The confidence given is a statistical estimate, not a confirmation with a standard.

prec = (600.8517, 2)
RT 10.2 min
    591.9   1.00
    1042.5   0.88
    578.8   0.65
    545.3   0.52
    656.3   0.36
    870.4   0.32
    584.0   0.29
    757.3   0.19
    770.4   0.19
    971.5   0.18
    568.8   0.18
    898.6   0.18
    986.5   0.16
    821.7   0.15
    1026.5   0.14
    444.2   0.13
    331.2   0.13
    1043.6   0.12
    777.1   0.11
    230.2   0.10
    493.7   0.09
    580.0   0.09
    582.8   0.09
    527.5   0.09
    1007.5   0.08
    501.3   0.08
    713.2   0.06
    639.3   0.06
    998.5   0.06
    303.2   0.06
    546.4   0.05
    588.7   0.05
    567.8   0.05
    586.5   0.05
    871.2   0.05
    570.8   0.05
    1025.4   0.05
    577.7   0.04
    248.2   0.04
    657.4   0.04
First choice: (+229.16)-TLTPQQQR
Reliability: 99%
Molecular formula: C48[13C]4H90N15[15N]O16
Precursor mass error: +5.3 ppm
Share of listed intensity explained: 48%
Bonds covered: 6 of 7
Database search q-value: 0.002
From protein: Phosphate starvation-inducible protein PsiF (psiF, P0AFM4)
Residues: 25-32
Organism: Escherichia coli
Observed mass: 1199.689 Da
Assigned peaks: 656.3 (y5), 757.3 (y6 +T), 870.4 (y7 +L), 331.2 (b1 +(+229.16)-T), 444.2 (b2 +L), 545.3 (b3 +T), 770.4 (b5 +PQ), 898.6 (b6 +Q), 1026.5 (b7 +Q), 639.3 (y5-NH3), 998.5 (a7), 591.9 (p-H2O^2+), 546.4 (b3 iso1), 657.4 (y5 iso1), 871.2 (y7 iso1)

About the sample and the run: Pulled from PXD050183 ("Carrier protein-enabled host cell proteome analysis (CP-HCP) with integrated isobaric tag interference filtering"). This one is from Escherichia coli. Recorded for this sample: strain: DH5-alpha; material: cell lysate digest; medium: LB broth. Digested with trypsin. The instrument was Orbitrap Fusion, and the fragmentation method was CID. The fragment scans are low resolution (about ±0.5 m/z).